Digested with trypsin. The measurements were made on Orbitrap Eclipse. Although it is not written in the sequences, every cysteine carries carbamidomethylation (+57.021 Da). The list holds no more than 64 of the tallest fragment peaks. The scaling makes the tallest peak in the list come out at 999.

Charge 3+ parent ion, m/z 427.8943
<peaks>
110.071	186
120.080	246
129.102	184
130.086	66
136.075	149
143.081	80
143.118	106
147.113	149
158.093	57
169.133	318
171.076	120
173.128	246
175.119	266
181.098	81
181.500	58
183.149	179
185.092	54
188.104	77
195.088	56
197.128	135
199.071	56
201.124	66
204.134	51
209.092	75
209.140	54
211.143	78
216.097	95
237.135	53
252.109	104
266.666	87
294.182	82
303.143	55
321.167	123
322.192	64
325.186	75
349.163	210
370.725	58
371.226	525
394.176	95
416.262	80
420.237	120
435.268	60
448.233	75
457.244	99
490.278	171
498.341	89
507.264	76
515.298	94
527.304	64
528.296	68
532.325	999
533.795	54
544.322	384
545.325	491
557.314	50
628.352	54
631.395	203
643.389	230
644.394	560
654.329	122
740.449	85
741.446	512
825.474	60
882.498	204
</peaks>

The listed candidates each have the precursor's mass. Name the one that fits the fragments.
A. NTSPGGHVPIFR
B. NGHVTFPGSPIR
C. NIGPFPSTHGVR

Candidate A. Matched b and y ions by option: 11 for A, 1 for B and 1 for C.

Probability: 99%
Interpreted peaks:
532.325  y4
175.119  y1
120.080  imm(F)
349.163  internal PGGH
882.498  y8
631.395  y5
110.071  imm(H)
490.278  y9++
252.109  internal GGH
216.097  b2
515.298  y4-NH3
266.666  y4++
188.104  a2
448.233  internal PGGHV
322.192  y2
825.474  y7
435.268  y3
158.093  y1-NH3
199.071  b2-NH3
533.795  y10++